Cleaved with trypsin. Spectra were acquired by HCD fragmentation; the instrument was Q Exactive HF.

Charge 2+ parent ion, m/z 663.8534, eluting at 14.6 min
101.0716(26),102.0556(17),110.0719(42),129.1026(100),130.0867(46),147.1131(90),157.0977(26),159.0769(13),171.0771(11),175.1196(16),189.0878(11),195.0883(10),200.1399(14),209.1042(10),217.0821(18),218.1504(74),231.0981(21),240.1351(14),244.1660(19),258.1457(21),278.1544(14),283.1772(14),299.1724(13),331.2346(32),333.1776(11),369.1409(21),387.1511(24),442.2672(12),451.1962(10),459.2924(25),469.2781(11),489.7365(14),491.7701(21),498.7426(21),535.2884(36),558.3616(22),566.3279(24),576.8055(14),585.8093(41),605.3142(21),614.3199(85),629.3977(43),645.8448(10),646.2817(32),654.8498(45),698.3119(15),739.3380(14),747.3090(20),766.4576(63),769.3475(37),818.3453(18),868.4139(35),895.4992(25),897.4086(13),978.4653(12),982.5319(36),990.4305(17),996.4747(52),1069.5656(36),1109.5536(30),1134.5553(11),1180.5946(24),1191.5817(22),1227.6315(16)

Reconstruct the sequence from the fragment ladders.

Precursor at m/z 663.8534 and 2+, hence neutral mass 1325.692 Da.

Take water plus a proton (19.018) as the start and read the y series from the C-terminus:
y1 147.1131: +128.0953 = K
y2 218.1504: +71.0373 = A
y3 331.2346: +113.0842 = L/I
y4 459.2924: +128.0578 = Q
y5 558.3616: +99.0692 = V
y6 629.3977: +71.0361 = A
y7 766.4576: +137.0599 = H
y8 895.4992: +129.0416 = E
y9 982.5319: +87.0327 = S
y10 1069.5656: +87.0337 = S
y12 1227.6315: +158.0659 = possibly A + S, or G + T (order not shown)
Remainder from the last y ion to MH+: 99.07 = V

Starting from a proton (1.007), the b series reads from the N-terminus:
b ion 157.0977: +156.0904 = possibly R, or G + V (order not shown)
b ion 258.1457: +101.0480 = T
b ion 698.3119: +440.1662 = residues not identified by this step
b ion 769.3475: +71.0356 = A
b ion 868.4139: +99.0664 = V
b ion 996.4747: +128.0608 = Q
b ion 1109.5536: +113.0789 = L/I
b ion 1180.5946: +71.0410 = A
Delta mass, final b ion to full peptide (MH+ minus water): 128.09 = K

From b 157.0977, y 1227.6315 and the neutral mass: 57.02 = G

Sequence matched: VGTSSEHAVQLAK (theoretical mass 1325.694 Da). These steps cannot tell L from I.

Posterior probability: 99%
Interpreted peaks:
| m/z | ion |
|---|---|
| 129.1026 | a2 |
| 147.1131 | y1 |
| 614.3199 | y12^2 |
| 218.1504 | y2 |
| 766.4576 | y7 |
| 996.4747 | b10 |
| 130.0867 | y1-17 |
| 654.8498 | precursor-18^2 |
| 629.3977 | y6 |
| 110.0719 | immonium H |
| 585.8093 | y11^2 |
| 769.3475 | b8 |
| 1069.5656 | y10 |
| 535.2884 | y10^2 |
| 982.5319 | y9 |
| 868.4139 | b9 |
| 331.2346 | y3 |
| 1109.5536 | b11 |
| 101.0716 | immonium Q |
| 157.0977 | b2 |
| 459.2924 | y4 |
| 895.4992 | y8 |
| 1180.5946 | b12 |
| 558.3616 | y5 |
| 258.1457 | b3 |
| 491.7701 | y9^2 |
| 605.3142 | y12-18^2 |
| 498.7426 | b10^2 |
| 217.0821 | internal SE |
| 102.0556 | immonium E |
| 1227.6315 | y12 |
| 698.3119 | b7 |
| 200.1399 | y2-18 |
| 576.8055 | y11-18^2 |
| 489.7365 | b10-18^2 |
| 240.1351 | b3-18 |
| 299.1724 | internal AVQ |
| 159.0769 | internal GT |
| 978.4653 | b10-18 |
| 442.2672 | y4-17 |
| 189.0878 | internal TS |
| 171.0771 | internal TS-18 |
| 209.1042 | internal HA |